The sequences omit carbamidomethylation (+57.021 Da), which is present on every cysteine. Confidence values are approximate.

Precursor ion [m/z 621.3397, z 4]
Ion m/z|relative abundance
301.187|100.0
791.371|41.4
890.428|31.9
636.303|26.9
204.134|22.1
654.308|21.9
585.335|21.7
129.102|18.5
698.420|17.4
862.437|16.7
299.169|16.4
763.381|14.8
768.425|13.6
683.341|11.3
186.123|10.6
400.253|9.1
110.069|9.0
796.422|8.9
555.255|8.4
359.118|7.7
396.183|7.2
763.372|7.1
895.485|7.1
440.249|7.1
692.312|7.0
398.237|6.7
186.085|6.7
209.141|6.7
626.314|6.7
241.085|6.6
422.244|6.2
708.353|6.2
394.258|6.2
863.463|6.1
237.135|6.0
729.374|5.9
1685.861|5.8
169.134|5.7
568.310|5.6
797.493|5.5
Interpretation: [Gln->pyro-Glu]-QEEGKVHVPVKDQDLVLGQVPGK - 0.99
Mods: cyclisation to pyroglutamate on the N-terminus
Molecular formula: C110H180N30O35
Theoretical neutral mass: 2481.3227 Da
Error: +2.8 ppm
Neutral mass: 2481.330 Da
Order not shown by the fragments: Q1-E2, E3-V6, P9-Q13, D14-L15, G18-Q19, G22-K23
Assignments:
204.134  y2
301.187  y3
400.253  y4
585.335  y6
698.420  y7
797.493  y8
241.085  b2
654.308  b6
791.371  b7
396.183  b7^2
890.428  b8
729.374  b13^2
1685.861  b15
129.102  y1-H2O
186.123  y2-H2O
568.310  y6-NH3
636.303  b6-H2O
626.314  a6
763.372  a7
862.437  a8
209.141  internal VH-CO
237.135  internal VH
299.169  internal LGQ
359.118  internal DQD
398.237  internal VLGQ
440.249  internal PVKD
683.341  internal PVKDQD
110.069  imm(H)

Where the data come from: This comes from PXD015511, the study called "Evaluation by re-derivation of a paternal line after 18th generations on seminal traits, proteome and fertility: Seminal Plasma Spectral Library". Derived from Oryctolagus cuniculus. Conditions of this sample: strain: paternal line R; material: seminal plasma; extract: 1D SDS-PAGE gel slices, in-gel trypsin digest. The enzyme used for digestion was trypsin. Spectra were acquired on TripleTOF 5600.